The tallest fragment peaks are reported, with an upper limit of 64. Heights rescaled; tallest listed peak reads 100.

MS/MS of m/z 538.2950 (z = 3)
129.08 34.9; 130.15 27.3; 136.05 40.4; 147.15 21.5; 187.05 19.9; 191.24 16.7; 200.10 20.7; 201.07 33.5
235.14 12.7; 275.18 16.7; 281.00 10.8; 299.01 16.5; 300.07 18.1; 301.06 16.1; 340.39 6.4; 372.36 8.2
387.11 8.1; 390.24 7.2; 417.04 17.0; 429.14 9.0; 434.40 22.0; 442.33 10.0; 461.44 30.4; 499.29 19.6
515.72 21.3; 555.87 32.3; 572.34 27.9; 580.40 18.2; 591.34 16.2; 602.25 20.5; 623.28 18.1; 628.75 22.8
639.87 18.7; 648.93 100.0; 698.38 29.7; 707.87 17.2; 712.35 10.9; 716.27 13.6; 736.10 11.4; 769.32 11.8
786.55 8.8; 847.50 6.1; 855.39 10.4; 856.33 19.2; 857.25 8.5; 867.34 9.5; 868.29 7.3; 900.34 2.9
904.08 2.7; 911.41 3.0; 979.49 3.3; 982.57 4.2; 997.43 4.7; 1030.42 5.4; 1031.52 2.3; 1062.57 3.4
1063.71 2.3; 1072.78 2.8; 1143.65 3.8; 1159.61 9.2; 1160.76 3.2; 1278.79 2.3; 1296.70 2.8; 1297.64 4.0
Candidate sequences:
1) HPKTPLPPELADVQA, firm
Modified residues: none; Molecular formula: C73H117N19O22; Mass error: +0.7 ppm; Explained intensity: 33%; Bonds covered: 6 of 14; Protein match: Zinc finger protein 706 (Znf706, Q9D115); Position in protein: 62-76; Precursor neutral mass: 1611.863 Da
Annotated peaks:
  200.10 y2-H2O
  201.07 y2-NH3
  235.14 b2
  300.07 y3-NH3
  499.29 b9++
  555.87 b10++
  591.34 b11++
  639.87 b12-H2O++
  648.93 b12++
  698.38 b13++
  979.49 b9-H2O
  997.43 b9
  1278.79 b12-H2O
  1296.70 b12

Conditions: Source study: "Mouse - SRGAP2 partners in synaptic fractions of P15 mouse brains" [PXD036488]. The sample derives from Mus musculus. Enzyme: trypsin. MS/MS on Orbitrap Fusion, fragmentation by HCD. Fragment m/z values are accurate only to about 0.5.